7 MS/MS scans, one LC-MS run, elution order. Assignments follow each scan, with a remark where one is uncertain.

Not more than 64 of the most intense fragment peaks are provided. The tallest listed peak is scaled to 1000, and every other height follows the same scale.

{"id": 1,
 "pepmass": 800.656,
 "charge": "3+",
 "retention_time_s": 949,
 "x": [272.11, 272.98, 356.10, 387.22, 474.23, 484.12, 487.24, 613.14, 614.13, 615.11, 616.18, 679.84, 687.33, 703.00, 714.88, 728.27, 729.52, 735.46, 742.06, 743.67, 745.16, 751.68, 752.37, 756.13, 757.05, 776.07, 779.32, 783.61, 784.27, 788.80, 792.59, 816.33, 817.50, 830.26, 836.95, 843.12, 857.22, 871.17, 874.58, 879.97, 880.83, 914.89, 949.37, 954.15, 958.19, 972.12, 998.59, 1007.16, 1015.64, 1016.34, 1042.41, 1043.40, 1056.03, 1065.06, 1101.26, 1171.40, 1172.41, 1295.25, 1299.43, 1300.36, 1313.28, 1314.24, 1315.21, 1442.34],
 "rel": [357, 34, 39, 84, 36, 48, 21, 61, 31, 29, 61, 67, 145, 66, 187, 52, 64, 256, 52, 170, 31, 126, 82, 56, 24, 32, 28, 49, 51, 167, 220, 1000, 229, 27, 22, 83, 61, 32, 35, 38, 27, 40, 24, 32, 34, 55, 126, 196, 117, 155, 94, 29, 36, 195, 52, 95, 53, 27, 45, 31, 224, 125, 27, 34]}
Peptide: [TMT6plex]-EQEAEPEEQEEDS[Phospho]SSDPR, 0.55 or [TMT6plex]-EQEAEPEEQEEDSS[Phospho]SDPR, 0.40
Localization is not certain.
Assigned peaks, assuming the first: 272.11 y2; 387.22 y3; 474.23 y4; 728.27 y6; 843.12 y7; 1101.26 y9; 679.84 y11 2+; 792.59 y13 2+; 857.22 y14 2+; 487.24 b2; 616.18 b3; 687.33 b4; 816.33 b5; 1042.41 b7; 1171.40 b8; 1299.43 b9; 714.88 b10 2+; 779.32 b11 2+; 836.95 b12 2+; 1007.16 b15 2+; 1065.06 b16 2+; 745.16 y7-H3PO4; 914.89 b14-H3PO4 2+; 998.59 b15-H2O 2+; 1016.34 b16-H3PO4 2+; 817.50 b5 isotope; 1043.40 b7 isotope; 1172.41 b8 isotope; 1300.36 b9 isotope

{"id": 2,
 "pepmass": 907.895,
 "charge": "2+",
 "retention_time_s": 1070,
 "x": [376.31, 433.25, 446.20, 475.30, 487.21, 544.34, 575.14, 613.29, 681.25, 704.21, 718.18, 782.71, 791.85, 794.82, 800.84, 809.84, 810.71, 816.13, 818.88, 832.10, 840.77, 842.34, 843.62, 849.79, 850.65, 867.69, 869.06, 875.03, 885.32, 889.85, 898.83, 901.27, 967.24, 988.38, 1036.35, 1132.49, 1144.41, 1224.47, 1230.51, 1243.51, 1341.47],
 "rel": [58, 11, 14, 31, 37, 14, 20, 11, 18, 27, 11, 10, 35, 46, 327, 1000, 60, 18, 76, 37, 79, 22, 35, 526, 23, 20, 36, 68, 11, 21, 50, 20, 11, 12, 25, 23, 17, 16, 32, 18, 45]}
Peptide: [TMT6plex]-SEEEQS[Phospho]SSS[Phospho]VK[TMT6plex], 0.60 or [TMT6plex]-SEEEQS[Phospho]SS[Phospho]SVK[TMT6plex], 0.25
Localization is not certain.
Assigned peaks, assuming the first: 376.31 y1; 475.30 y2; 704.21 b4; 544.34 y3-H3PO4; 885.32 y6-H3PO4; 901.27 b6-H3PO4; 988.38 b7-H3PO4; 1341.47 b10-H3PO4; 898.83 p-H2O 2+

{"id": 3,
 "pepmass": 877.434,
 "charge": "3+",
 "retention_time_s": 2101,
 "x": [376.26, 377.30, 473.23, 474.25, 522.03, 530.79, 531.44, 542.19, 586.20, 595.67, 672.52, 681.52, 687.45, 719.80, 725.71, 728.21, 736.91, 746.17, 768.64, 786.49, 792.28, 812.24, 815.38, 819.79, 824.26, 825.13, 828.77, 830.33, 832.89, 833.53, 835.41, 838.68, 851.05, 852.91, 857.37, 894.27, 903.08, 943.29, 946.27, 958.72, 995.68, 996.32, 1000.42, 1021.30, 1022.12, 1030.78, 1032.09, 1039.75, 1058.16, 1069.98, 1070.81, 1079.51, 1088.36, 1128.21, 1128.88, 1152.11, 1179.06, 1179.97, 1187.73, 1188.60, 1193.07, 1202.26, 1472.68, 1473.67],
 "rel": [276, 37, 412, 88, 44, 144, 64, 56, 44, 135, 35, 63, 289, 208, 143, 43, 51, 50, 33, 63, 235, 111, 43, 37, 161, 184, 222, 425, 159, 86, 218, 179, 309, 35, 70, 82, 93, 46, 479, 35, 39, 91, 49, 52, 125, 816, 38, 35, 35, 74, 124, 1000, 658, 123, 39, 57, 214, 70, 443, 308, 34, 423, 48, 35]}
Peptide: [TMT6plex]-GADS[Phospho]GEEK[TMT6plex]EEGINREDK[TMT6plex], 0.95
PTMs: a TMT 6/10/11-plex tag on the N-terminus, phosphorylation on S4, a TMT 6/10/11-plex tag on K8 and a TMT 6/10/11-plex tag on K17 | Formula: C97[13C]12H180N26[15N]3O43P | Matched intensity: 45% | Backbone bonds with an ion: 7 of 16 | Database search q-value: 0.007
Assigned peaks: 376.26 y1; 530.79 y7 2+; 595.67 y8 2+; 838.68 y10 2+; 903.08 y11 2+; 996.32 y13 2+; 1079.51 y14 2+; 473.23 b3; 894.27 y11-H2O 2+; 1030.78 y14-H3PO4 2+; 1088.36 y15-H3PO4 2+; 542.19 b4-H3PO4; 728.21 b6-H3PO4; 857.37 b7-H3PO4; 672.52 b9-H3PO4 2+; 1472.68 b10-H3PO4; 736.91 b10-H3PO4 2+; 681.52 b15-H3PO4 3+; 1070.81 b15 2+ or y14-H2O 2+; 1128.21 b16 2+ or y15-H2O 2+; 377.30 y1 isotope; 474.25 b3 isotope; 1473.67 b10-H3PO4 isotope

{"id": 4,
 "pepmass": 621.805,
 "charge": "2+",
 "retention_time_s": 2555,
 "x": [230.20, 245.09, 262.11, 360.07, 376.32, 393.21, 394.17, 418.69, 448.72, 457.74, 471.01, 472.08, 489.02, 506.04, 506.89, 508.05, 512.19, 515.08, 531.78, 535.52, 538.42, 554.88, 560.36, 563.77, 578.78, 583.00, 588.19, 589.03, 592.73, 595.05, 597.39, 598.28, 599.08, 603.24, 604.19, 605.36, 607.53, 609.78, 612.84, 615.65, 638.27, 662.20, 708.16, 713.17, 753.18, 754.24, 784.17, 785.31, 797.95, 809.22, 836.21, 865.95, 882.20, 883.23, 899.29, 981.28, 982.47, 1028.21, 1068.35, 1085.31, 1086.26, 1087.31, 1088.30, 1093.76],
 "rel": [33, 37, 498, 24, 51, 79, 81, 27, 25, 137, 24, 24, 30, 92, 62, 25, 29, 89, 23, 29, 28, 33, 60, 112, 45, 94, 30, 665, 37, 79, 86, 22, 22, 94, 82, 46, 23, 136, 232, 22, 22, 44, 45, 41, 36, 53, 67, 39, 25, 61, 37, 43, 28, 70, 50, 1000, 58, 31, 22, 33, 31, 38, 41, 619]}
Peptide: [TMT6plex]-GGNFGFGDSR, 0.95
PTMs: a TMT 6/10/11-plex tag on the N-terminus | Formula: C51[13C]4H80N15[15N]O17 | Matched intensity: 35% | Backbone bonds with an ion: 6 of 9 | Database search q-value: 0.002
Assigned peaks: 262.11 y2; 638.27 y6; 899.29 y8; 662.20 b5; 809.22 b6; 981.28 b8; 1068.35 b9; 360.07 y3-NH3; 882.20 y8-NH3; 588.19 b4-NH3; 612.84 p-H2O 2+; 982.47 b8 isotope

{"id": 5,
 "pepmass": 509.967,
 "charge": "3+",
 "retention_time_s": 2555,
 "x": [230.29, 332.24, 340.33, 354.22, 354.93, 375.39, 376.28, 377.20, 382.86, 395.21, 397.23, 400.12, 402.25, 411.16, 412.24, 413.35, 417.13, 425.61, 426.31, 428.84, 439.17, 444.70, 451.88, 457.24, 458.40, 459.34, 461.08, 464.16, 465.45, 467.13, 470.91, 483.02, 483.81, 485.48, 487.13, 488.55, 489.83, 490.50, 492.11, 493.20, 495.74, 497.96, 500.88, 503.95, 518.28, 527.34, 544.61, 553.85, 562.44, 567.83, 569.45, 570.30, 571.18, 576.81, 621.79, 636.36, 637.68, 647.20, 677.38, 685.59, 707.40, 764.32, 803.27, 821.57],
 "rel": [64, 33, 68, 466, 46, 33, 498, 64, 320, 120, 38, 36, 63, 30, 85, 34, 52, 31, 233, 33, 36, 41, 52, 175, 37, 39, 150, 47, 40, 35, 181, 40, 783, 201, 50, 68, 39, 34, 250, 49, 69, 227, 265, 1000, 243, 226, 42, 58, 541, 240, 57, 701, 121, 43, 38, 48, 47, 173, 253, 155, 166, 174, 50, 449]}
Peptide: [TMT6plex]-NIIHGSDSVK[TMT6plex], 0.98
PTMs: a TMT 6/10/11-plex tag on the N-terminus and a TMT 6/10/11-plex tag on K10 | Formula: C61[13C]8H116N16[15N]2O20 | Matched intensity: 69% | Backbone bonds with an ion: 6 of 9 | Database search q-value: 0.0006
Assigned peaks: 376.28 y1; 562.44 y3; 677.38 y4; 821.57 y6; 411.16 y6 2+; 457.24 b2; 570.30 b3; 707.40 b4; 354.22 b4 2+; 426.31 b6 2+; 483.81 b7 2+; 576.81 b9 2+; 470.91 y7-H2O 2+; 518.28 b8-H2O 2+; 567.83 b9-H2O 2+; 382.86 y5 2+ or b5 2+; 527.34 b8 2+ or y8-H2O 2+; 764.32 y5 or b5; 503.95 p-H2O 3+; 377.20 y1 isotope; 458.40 b2 isotope; 571.18 b3 isotope

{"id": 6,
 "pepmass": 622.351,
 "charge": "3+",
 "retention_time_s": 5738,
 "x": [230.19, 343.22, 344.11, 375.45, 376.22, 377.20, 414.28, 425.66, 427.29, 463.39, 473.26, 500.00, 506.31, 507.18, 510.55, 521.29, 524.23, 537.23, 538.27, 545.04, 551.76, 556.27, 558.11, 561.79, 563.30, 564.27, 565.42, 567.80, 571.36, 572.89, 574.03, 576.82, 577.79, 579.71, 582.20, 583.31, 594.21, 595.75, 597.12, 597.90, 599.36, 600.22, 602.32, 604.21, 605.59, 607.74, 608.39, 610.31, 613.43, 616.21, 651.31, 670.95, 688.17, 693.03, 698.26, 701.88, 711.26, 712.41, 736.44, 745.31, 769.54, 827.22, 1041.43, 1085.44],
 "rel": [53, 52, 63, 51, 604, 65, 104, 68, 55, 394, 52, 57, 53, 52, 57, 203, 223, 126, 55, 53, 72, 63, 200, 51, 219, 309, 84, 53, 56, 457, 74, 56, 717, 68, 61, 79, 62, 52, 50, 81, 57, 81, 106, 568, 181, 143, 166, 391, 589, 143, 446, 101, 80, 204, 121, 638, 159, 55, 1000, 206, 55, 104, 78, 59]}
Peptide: [TMT6plex]-GNPTVEVDLFTSK[TMT6plex], 0.99
PTMs: a TMT 6/10/11-plex tag on the N-terminus and a TMT 6/10/11-plex tag on K13 | Formula: C78[13C]8H139N17[15N]2O26 | Matched intensity: 51% | Backbone bonds with an ion: 8 of 12 | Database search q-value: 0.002
Assigned peaks: 376.22 y1; 463.39 y2; 564.27 y3; 711.26 y4; 599.36 b4; 698.26 b5; 827.22 b6; 414.28 b6 2+; 1041.43 b8; 521.29 b8 2+; 577.79 b9 2+; 651.31 b10 2+; 701.88 b11 2+; 745.31 b12 2+; 582.20 b4-NH3; 693.03 b11-H2O 2+; 736.44 b12-H2O 2+; 377.20 y1 isotope; 565.42 y3 isotope; 712.41 y4 isotope

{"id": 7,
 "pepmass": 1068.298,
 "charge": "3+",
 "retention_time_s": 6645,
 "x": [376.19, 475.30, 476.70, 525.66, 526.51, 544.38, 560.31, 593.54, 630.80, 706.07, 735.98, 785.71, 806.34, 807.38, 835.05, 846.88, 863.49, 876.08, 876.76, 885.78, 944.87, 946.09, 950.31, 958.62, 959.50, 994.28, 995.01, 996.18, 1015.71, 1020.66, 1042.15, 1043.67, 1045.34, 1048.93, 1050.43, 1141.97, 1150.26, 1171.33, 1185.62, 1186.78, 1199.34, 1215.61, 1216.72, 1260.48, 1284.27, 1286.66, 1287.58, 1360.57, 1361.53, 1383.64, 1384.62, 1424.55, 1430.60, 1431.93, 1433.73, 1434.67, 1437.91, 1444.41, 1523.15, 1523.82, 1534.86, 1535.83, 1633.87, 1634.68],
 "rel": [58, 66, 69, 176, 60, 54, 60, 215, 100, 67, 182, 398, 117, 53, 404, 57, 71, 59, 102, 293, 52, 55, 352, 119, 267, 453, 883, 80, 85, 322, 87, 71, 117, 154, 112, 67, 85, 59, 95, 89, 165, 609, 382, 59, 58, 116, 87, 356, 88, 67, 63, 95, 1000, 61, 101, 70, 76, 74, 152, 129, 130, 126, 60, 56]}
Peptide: [TMT6plex]-VETGVLK[TMT6plex]PGMVVTFAPVNVTTEVK[TMT6plex], 0.99
PTMs: a TMT 6/10/11-plex tag on the N-terminus, a TMT 6/10/11-plex tag on K7 and a TMT 6/10/11-plex tag on K24 | Formula: C138[13C]12H251N30[15N]3O40S | Matched intensity: 49% | Backbone bonds with an ion: 11 of 23 | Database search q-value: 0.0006
Assigned peaks: 376.19 y1; 475.30 y2; 806.34 y5; 1215.61 y9; 1286.66 y10; 1433.73 y11; 1534.86 y12; 1633.87 y13; 1437.91 y23 2+; 1185.62 b7; 593.54 b7 2+; 735.98 b10 2+; 785.71 b11 2+; 835.05 b12 2+; 885.78 b13 2+; 959.50 b14 2+; 995.01 b15 2+; 1199.34 b19 2+; 807.38 y5 isotope; 1186.78 b7 isotope; 1216.72 y9 isotope; 1287.58 y10 isotope; 1434.67 y11 isotope; 1535.83 y12 isotope; 1634.68 y13 isotope

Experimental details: Sample species: Homo sapiens. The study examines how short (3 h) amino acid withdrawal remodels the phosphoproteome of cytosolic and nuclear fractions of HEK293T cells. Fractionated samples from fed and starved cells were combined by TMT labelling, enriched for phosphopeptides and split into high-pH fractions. Digested with trypsin. Recorded with CID fragmentation (instrument: Orbitrap Fusion Lumos). Expect fragment mass errors of up to 0.5 m/z.